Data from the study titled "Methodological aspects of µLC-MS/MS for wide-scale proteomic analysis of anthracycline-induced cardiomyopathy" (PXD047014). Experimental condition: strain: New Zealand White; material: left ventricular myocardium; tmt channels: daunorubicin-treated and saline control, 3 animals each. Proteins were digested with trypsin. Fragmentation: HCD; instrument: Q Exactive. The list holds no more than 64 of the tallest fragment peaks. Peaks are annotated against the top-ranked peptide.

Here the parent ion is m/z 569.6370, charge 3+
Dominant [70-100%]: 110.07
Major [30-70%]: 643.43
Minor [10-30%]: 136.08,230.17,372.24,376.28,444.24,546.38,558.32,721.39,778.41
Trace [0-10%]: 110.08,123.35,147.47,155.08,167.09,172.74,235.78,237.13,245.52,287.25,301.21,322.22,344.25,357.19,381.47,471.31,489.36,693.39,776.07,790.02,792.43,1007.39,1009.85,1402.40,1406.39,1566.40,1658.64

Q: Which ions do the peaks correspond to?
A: 110.07 H immonium | 136.08 Y immonium | 155.08 int(PG) | 230.17 whole tag | 301.21 b1 | 322.22 y4++ | 344.25 a2 | 372.24 b2 | 376.28 y1 | 489.36 y2 | 546.38 y3 | 558.32 b3 | 643.43 y4 | 693.39 a4 | 721.39 b4 | 778.41 b5 | 792.43 y5

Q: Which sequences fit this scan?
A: [TMT6plex]-AAWYGHC[Methylthio]PGLK[TMT6plex] [99%]

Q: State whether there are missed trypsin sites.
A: Zero missed sites.

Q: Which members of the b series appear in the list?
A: b1, b2, b3, b4 and b5.

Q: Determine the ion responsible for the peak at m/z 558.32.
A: m/z 558.32: b3, the first 3 residues (AAW), charge 1+.

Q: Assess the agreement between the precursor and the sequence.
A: The calculated m/z is 569.6352, so the error is +3.1 ppm.